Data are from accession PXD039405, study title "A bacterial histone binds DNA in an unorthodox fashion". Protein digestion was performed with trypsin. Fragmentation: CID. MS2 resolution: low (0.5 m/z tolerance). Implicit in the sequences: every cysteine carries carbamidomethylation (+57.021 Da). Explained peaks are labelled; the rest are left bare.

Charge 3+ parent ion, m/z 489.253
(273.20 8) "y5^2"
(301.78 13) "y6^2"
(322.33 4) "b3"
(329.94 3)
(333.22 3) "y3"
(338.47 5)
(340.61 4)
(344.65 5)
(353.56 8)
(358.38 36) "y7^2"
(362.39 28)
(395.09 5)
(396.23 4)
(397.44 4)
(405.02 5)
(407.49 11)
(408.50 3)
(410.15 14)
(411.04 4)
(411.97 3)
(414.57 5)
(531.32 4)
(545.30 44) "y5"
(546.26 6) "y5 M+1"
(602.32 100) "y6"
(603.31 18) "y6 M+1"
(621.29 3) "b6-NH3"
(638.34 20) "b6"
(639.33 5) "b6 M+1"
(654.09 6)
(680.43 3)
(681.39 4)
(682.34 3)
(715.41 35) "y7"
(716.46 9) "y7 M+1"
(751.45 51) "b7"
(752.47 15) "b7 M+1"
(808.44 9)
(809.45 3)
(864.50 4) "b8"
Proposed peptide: LAHQGMILGPDGEK
ID confidence: good
Modified residues: none | Molecular formula: C63H104N18O20S | Calculated monoisotopic mass: 1464.7395 Da | Bond coverage: 6 of 13 | Source protein: Leucine--tRNA ligase (leuS, Q6MQU3) | Protein positions: 556-569 | Observed mass: 1464.737 Da | Residues whose order the peaks leave open: L1-H3, Q4-M6, P10-D11, G12-K14